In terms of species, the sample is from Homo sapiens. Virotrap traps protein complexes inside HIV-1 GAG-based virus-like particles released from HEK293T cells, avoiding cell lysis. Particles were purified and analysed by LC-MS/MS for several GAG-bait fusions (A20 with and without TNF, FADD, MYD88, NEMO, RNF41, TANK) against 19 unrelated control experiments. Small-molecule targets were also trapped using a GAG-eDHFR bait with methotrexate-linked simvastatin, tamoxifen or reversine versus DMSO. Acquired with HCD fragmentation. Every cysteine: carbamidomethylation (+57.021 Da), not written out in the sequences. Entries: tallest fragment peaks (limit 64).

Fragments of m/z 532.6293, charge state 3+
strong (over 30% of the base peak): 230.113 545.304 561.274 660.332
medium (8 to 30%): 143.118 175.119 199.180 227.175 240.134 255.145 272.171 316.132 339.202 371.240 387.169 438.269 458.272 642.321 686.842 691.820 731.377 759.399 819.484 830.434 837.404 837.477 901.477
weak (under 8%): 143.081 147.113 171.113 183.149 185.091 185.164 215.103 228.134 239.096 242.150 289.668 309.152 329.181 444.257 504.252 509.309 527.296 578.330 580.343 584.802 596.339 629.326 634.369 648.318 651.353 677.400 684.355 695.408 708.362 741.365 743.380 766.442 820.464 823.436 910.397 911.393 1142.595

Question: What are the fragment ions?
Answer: 175.119 [y1 +R] | 272.171 [y2 +P] | 371.240 [y3 +V] | 458.272 [y4 +S] | 545.304 [y5 +S] | 660.332 [y6 +D] | 759.399 [y7 +V] | 830.434 [y8 +A] | 901.477 [y9 +A] | 596.339 [b5] | 695.408 [b6 +V] | 766.442 [b7 +A] | 837.477 [b8 +A] | 255.145 [y2-NH3] | 527.296 [y5-H2O] | 642.321 [y6-H2O] | 240.134 [b2-H2O] | 578.330 [b5-H2O] | 289.668 [b5-H2O^2+] | 677.400 [b6-H2O] | 339.202 [b6-H2O^2+] | 820.464 [b8-NH3] | 143.081 [internal-AA] | 143.118 [internal-VA-CO] | 171.113 [internal-VA] | 215.103 [internal-VD] | 228.134 [internal-QV] | 242.150 [internal-LQ] | 438.269 [internal-PLQV] | 509.309 [internal-PLQVA] | 580.343 [internal-PLQVAA]

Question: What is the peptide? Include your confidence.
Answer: EKPLQVAAVDSSVPR
Estimated confidence: 0.99

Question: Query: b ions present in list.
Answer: b5, b6, b7 and b8.

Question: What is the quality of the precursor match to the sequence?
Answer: We calculate m/z 532.6299, so the error is -1.1 ppm.

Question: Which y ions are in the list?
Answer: y1, y2, y3, y4, y5, y6, y7, y8 and y9.

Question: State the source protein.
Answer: Myeloid differentiation primary response protein MyD88 (MYD88, Q99836), residues 126 to 140.